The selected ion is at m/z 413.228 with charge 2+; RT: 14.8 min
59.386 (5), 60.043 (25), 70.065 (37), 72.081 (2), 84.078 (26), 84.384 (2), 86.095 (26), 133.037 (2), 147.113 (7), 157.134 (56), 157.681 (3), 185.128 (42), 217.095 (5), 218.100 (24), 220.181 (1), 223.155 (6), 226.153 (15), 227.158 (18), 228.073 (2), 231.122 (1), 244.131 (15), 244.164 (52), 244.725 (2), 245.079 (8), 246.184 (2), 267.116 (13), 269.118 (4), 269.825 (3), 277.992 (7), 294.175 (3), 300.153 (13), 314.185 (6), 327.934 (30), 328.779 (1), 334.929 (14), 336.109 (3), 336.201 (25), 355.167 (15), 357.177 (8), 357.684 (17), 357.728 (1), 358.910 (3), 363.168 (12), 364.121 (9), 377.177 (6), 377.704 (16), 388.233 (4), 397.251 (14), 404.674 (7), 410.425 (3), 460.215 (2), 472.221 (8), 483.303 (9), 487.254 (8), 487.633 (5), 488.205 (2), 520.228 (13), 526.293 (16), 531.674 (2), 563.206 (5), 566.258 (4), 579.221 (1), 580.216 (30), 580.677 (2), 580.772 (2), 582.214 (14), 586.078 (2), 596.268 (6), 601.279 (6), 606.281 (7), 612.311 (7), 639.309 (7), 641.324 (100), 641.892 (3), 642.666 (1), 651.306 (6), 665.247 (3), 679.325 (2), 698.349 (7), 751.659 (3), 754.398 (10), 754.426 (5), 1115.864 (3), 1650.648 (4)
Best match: ALDEHLK, probability 90%
Theoretical neutral mass: 824.4392 Da
Intensity explained: 33%
Cleavages seen: 6 of 6
From protein: Glutathione S-transferase (L484_025426, W9RCX8)
Location: 129-135
Precursor neutral mass: 824.441 Da
Peak identities: 86.095 is immonium L/I, 147.113 is y1, 157.134 is a2, 185.128 is b2, 300.153 is b3, 377.704 is y6(2+), 397.251 is y3, 526.293 is y4, 566.258 is b5, 641.324 is y5, 679.325 is b6, 754.398 is y6

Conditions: The sample is from Morus alba. The sample: material: suspension culture cells; extract: total protein, phenol extraction, tryptic digest; time: 72 h. The proteins had been digested by trypsin. Acquisition: CID on 6550 iFunnel Q-TOF LC/MS.